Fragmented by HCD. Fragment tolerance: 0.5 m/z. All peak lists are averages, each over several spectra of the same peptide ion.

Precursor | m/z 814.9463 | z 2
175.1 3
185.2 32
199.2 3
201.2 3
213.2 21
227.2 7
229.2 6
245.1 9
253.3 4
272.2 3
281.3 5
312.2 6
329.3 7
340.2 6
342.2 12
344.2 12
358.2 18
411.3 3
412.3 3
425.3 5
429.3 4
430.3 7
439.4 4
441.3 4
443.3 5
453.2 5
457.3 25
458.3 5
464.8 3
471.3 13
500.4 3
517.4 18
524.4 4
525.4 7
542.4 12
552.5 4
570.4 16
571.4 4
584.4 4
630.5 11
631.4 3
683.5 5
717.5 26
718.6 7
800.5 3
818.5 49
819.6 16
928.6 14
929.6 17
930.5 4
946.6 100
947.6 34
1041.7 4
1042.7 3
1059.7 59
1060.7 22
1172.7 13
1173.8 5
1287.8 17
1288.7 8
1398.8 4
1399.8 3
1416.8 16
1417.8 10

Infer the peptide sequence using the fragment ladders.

Precursor m/z 814.9463, charge 2+, neutral mass 1627.878 Da.

In the y series, reading runs from the C-terminus and begins at water plus a proton (19.018):
y1 175.1: +156.1 = R
y2 272.2: +97.1 = P
y3 329.3: +57.1 = G
y4 430.3: +101.0 = T
y5 517.4: +87.1 = S
y6 630.5: +113.1 = L/I
y7 717.5: +87.0 = S
y8 818.5: +101.0 = T
y9 946.6: +128.1 = K/Q
y10 1059.7: +113.1 = L/I
y11 1172.7: +113.0 = L/I
y12 1287.8: +115.1 = D
y13 1416.8: +129.0 = E
From: last y ion; to: whole peptide (MH+); difference: 212.1 = a gap, perhaps D + P, or L/I + V

b ions read from the N-terminal end; the starting point is a proton (1.007):
b2 213.2: +212.2 = a gap, perhaps D + P, or L/I + V
b3 342.2: +129.0 = E
b4 457.3: +115.1 = D
b5 570.4: +113.1 = L/I
b6 683.5: +113.1 = L/I

Putting the steps together: <212.2>EDLL(K/Q)TSLSTGPR. This is not a full sequence. Any L could be I.

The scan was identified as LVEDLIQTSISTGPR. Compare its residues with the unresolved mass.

212.2: LV, 212.152 by calculation
The whole peptide comes to 1627.878 Da, against 1627.878 measured.

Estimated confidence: 99%
Marked peaks:
y1	175.1
y2	272.2
y3	329.3
y4	430.3
y5	517.4
y6	630.5
y7	717.5
y8	818.5
y9	946.6
y10	1059.7
y11	1172.7
y12	1287.8
y13	1416.8
b2	213.2
b3	342.2
b4	457.3
b5	570.4
b6	683.5
y3-NH3	312.2
y5-NH3	500.4
y8-H2O	800.5
y9-H2O	928.6
y9-NH3	929.6
y10-H2O	1041.7
y13-H2O	1398.8
b4-H2O	439.4
b5-H2O	552.5
a2	185.2
a4	429.3
a5	542.4
b4 iso1	458.3
b5 iso1	571.4
y6 iso1	631.4
y7 iso1	718.6
y8 iso1	819.6
y9-NH3 iso1	930.5
y9 iso1	947.6
y10 iso1	1060.7
y11 iso1	1173.8
y12 iso1	1288.7
y13 iso1	1417.8